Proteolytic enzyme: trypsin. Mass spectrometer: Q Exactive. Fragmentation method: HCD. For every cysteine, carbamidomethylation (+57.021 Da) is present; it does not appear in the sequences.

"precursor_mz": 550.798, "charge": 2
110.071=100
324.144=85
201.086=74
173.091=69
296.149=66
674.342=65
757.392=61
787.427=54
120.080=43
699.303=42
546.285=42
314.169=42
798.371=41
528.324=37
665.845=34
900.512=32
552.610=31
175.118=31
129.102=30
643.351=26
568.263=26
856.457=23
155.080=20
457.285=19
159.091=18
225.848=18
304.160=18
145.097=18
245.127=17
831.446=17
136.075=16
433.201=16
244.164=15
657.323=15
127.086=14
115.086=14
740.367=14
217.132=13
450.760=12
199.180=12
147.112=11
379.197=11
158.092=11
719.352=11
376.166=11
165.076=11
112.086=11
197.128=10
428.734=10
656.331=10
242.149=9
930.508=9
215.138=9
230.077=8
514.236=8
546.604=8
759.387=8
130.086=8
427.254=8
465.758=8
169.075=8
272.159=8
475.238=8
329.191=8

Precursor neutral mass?
It is 1099.581 Da, since (m/z − 1.00728) × 2 gives that value.

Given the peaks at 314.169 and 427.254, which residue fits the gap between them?
Gap: 113.085 | Match: leucine or isoleucine (L/I) | Residue mass: 113.084

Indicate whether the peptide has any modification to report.
No, nothing to report.

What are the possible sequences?
AELLQIEER (prob. 99%)

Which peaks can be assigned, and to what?
112.086: Imm-R-NH3
158.092: y_1-NH3
173.091: a_2
175.118: y_1
201.086: b_2
304.160: y_2
314.169: b_3
427.254: b_4
433.201: y_3
450.760: y_7++
546.285: y_4
656.331: y_5-H2O
657.323: y_5-NH3
674.342: y_5
787.427: y_6
900.512: y_7

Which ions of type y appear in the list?
y1, y2, y3, y4, y5, y6 and y7.

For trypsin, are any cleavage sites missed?
None.

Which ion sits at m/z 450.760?
The signal at m/z 450.760 is annotated y_7++: the last 7 residues (LLQIEER), charge 2+.

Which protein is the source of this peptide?
SWI/SNF-related matrix-associated actin-dependent regulator of chromatin subfamily E member 1 (SMARCE1, Q969G3), residues 243 to 251.